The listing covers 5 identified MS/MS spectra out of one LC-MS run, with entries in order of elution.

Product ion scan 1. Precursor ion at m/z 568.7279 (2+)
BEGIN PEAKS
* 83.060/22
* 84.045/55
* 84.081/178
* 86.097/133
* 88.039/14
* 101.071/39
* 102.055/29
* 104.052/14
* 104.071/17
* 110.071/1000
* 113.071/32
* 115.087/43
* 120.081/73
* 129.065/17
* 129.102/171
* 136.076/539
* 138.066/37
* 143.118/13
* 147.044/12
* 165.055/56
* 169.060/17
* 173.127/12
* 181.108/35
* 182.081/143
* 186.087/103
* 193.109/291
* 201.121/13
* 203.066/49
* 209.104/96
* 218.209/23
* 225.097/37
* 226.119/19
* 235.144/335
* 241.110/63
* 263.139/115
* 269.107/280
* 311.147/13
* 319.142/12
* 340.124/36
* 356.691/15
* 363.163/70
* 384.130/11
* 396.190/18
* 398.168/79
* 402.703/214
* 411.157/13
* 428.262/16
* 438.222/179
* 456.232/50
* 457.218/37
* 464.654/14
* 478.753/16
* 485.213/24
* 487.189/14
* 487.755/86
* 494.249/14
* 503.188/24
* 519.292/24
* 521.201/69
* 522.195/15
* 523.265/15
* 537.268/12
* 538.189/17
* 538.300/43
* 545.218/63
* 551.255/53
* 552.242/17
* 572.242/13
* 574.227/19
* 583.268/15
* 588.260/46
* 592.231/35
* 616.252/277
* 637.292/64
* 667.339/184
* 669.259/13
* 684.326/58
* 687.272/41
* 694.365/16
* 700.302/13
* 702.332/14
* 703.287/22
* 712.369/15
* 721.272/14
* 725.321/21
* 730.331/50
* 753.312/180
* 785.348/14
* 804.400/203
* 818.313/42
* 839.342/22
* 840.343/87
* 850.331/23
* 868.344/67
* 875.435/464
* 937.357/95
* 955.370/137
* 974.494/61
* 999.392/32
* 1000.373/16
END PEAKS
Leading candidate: HMFEAHSDY
P(correct): 99%
Alternative assignments: none close
Mods: none; Mass error: +1.7 ppm; Bond coverage: 8 of 8; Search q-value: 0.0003; Protein's organism: Homo sapiens
Annotated peaks: imm. H (110.071) | imm. Y (136.076) | b2 (269.107) | b5 (616.252) | b6 (753.312) | y1 (182.081) | b8 (955.370) | int AH (209.104) | b8-H2O (937.357) | b7 (840.343) | b3-H2O (398.168) | imm. F (120.081) | y4 (521.201) | y7 (868.344) | b4 (545.218) | a2 (241.110) | imm. E-H2O (84.045) | int SD (203.066) | a5 (588.260) | int HS (225.097) | int HSD (340.124) | int AH-CO (181.108) | y5 (592.231) | y8 (999.392) | imm. E (102.055) | y4-H2O (503.188) | int FEAH (485.213) | y7-H2O (850.331) | a6 (725.321) | y5-H2O (574.227) | y6 (721.272) | imm. M (104.052) | imm. D (88.039)

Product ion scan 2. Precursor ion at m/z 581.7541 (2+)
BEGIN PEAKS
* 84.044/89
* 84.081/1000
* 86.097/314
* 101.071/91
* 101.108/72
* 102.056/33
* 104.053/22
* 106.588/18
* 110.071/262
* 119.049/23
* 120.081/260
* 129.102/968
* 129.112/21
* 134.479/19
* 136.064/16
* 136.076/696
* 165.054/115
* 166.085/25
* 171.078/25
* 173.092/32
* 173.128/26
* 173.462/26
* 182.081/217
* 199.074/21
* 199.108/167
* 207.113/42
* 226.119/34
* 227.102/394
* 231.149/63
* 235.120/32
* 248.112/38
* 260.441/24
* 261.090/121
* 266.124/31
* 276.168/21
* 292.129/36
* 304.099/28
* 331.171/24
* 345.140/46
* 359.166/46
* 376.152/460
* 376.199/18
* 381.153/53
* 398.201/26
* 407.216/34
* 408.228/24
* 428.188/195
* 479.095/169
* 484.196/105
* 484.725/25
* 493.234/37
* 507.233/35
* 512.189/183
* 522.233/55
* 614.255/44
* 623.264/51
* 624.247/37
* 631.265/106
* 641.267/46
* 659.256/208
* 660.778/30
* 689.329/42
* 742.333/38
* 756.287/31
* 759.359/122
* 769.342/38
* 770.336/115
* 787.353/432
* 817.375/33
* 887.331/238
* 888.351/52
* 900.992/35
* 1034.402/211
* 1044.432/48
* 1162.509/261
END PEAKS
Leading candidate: KFMDQHPEM
P(correct): 99%
Alternative assignments: none close
Mods: none; Mass error: -0.9 ppm; Bond coverage: 6 of 8; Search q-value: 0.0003; Protein's organism: Homo sapiens
Annotated peaks: imm. K-NH3 (84.081) | y3 (376.152) | b6 (787.353) | imm. H (110.071) | imm. F (120.081) | y7 (887.331) | y8 (1034.402) | int MDQH (512.189) | a6 (759.359) | y2-H2O (261.090) | b6-NH3 (770.336) | imm. Q (101.071) | imm. E-H2O (84.044) | a1 (101.108) | b4 (522.233) | int DQH (381.153) | y5-H2O (623.264) | y5 (641.267) | b6-H2O (769.342) | y5-NH3 (624.247) | b8²⁺ (507.233) | b3 (407.216) | imm. E (102.056) | y6 (756.287) | imm. M (104.053) | b2 (276.168)

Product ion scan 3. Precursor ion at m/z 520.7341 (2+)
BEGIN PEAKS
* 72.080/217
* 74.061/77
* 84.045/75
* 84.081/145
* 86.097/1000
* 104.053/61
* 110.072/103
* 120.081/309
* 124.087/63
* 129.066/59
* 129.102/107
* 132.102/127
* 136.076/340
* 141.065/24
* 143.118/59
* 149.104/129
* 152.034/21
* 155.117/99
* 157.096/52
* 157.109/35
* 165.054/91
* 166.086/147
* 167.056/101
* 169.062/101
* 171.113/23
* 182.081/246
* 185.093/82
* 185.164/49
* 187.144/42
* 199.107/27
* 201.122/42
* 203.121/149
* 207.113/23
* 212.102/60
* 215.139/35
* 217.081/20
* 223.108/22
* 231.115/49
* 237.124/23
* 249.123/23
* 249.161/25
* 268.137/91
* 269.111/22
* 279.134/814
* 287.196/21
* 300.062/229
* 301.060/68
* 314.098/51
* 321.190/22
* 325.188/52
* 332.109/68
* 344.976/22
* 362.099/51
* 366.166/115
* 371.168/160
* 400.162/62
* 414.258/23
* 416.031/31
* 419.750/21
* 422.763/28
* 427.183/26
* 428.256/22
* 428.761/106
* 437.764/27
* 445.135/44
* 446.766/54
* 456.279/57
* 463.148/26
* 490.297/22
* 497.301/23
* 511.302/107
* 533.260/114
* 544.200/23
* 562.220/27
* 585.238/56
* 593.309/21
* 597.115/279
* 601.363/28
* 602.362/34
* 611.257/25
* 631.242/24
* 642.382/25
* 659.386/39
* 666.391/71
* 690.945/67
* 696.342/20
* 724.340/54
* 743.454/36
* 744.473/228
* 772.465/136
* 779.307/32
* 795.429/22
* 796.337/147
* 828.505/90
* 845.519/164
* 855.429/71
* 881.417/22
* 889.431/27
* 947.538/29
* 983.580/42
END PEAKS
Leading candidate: VMDDTISPY
P(correct): 95%
Alternative assignments: none close
Mods: none; Mass error: +0.4 ppm; Bond coverage: 5 of 8; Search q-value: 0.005; Protein's organism: Homo sapiens
Annotated peaks: imm. L/I (86.097) | y2 (279.134) | imm. Y (136.076) | y1 (182.081) | imm. V (72.080) | a2 (203.121) | y3 (366.166) | imm. T (74.061) | int DDT (332.109) | imm. M (104.053) | int MDD (362.099) | int DDT-H2O (314.098) | b2 (231.115) | b5 (562.220) | int MDDT (463.148)

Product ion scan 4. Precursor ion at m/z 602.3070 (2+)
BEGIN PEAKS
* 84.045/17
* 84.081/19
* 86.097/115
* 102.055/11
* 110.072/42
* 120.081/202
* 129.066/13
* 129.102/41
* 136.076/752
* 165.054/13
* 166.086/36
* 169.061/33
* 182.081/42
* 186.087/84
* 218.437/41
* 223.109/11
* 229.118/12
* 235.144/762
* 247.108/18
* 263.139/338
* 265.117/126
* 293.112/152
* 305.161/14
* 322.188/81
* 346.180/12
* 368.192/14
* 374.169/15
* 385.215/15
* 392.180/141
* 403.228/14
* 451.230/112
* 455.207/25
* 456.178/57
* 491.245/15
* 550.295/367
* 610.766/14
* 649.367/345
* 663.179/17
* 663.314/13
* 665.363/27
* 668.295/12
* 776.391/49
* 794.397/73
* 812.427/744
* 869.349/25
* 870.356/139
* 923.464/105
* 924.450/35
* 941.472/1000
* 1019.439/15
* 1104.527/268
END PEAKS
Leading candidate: VYEYVVERF
P(correct): 99%
Alternative assignments: none close
Mods: none; Mass error: +1.9 ppm; Bond coverage: 8 of 8; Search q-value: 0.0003; Protein's organism: Homo sapiens
Annotated peaks: y7 (941.472) | a2 (235.144) | imm. Y (136.076) | y6 (812.427) | y4 (550.295) | y5 (649.367) | b2 (263.139) | y8 (1104.527) | imm. F (120.081) | int YE (293.112) | b3 (392.180) | int YE-CO (265.117) | y3 (451.230) | y7-H2O (923.464) | y2 (322.188) | int YEY (456.178) | y1 (166.086) | y7-NH3 (924.450) | imm. E-H2O (84.045) | b3-H2O (374.169) | y2-NH3 (305.161) | int VE (229.118) | imm. E (102.055)

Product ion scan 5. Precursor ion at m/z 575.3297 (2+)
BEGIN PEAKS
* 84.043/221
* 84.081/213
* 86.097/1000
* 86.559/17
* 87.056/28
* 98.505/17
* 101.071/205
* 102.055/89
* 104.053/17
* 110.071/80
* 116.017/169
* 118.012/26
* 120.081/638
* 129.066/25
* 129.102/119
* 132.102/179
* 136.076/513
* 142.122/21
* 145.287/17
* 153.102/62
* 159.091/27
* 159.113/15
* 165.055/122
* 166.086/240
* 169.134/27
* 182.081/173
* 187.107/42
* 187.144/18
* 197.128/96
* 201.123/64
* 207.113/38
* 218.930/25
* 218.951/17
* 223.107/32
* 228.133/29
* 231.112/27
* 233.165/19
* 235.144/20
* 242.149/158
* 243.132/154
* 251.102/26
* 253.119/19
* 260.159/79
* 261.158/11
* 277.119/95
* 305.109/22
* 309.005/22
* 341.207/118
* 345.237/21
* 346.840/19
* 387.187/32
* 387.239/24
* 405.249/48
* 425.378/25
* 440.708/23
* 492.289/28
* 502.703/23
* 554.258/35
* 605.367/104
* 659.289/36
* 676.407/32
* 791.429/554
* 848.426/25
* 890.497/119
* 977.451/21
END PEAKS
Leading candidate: KYISIADVQI
P(correct): 99%
Alternative assignments: none close
Mods: none; Mass error: +0.6 ppm; Bond coverage: 7 of 9; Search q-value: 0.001; Protein's organism: Homo sapiens
Annotated peaks: imm. L/I (86.097) | b7 (791.429) | imm. Y (136.076) | imm. Q-NH3 (84.043) | imm. K-NH3 (84.081) | imm. Q (101.071) | y1 (132.102) | y2-H2O (242.149) | y2-NH3 (243.132) | b8 (890.497) | b5 (605.367) | y2 (260.159) | int IS (201.123) | b3 (405.249) | int SIAD (387.187) | b6 (676.407) | int VQ (228.133) | b4 (492.289) | b3-H2O (387.239)

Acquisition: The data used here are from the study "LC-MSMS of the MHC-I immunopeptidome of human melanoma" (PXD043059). The biological material was derived from Homo sapiens. The study maps the MHC class I immunopeptidome of human melanoma to identify tumor antigens for immunotherapy. HLA class I-bound peptides were immunopurified and sequenced by LC-MS/MS, and the peptides were identified against sample-specific databases built from RNA-sequencing. The deposited runs come from several melanoma samples (cell lines or tumor tissues), each injected once or twice, with no treatment groups. Conditions of this sample: extract: MHC class I immunoprecipitated peptides. Protease: none. MS instrument: orbitrap.